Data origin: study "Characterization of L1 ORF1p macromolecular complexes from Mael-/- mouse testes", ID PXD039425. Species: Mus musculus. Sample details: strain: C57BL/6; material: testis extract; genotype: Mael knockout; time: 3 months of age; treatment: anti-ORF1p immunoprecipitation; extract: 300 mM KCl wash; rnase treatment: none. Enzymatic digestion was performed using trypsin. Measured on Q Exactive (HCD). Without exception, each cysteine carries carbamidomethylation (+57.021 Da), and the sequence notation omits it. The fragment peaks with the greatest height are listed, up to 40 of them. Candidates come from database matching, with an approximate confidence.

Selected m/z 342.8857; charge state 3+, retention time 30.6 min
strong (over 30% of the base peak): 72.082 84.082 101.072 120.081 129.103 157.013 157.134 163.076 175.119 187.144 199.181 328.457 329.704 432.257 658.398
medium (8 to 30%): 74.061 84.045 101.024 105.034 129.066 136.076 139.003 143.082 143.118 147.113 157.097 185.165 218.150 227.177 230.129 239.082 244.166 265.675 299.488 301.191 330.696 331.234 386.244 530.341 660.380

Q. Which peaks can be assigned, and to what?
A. 175.119 [y(1) +R] | 530.341 [y(5)] | 265.675 [y(5)^2] | 301.191 [y(6)^2 +A] | 658.398 [y(7) +G] | 329.704 [y(7)^2] | 386.244 [y(8)^2 +L] | 143.082 [b(2) +AA] | 84.082 [K-NH3 immonium]

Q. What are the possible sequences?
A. AALLGAGGLKR
ID confidence: secure

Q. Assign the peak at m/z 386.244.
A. m/z 386.244 is y(8)^2: the last 8 residues (LGAGGLKR), charge 2+.

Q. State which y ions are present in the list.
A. y1, y5, y6, y7 and y8.